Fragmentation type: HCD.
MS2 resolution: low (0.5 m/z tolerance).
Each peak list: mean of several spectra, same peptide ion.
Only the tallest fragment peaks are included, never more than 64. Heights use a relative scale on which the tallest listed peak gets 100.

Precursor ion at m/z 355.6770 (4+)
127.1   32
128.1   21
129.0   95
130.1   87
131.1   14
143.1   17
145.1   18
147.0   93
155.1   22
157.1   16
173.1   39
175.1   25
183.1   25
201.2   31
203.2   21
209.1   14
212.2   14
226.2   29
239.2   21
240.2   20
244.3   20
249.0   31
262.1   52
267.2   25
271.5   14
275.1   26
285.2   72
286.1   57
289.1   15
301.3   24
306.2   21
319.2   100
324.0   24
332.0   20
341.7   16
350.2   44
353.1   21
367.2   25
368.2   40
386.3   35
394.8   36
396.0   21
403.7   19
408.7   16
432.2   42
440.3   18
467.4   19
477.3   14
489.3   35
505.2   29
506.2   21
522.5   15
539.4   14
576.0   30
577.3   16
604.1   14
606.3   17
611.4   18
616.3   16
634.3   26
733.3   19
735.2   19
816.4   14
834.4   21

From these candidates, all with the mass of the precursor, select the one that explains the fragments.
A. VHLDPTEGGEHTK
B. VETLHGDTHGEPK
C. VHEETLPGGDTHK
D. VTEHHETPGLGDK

Option D, VTEHHETPGLGDK.

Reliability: 99%
Ions assigned: 129.0 is y1-H2O, 147.0 is y1, 173.1 is a2, 183.1 is b2-H2O, 201.2 is b2, 262.1 is y2, 319.2 is y3, 367.2 is b6(2+), 368.2 is b10(3+), 408.7 is y8(2+) or b7-H2O(2+), 432.2 is y4, 477.3 is y9(2+), 489.3 is y5, 733.3 is b6, 816.4 is y8, 834.4 is b7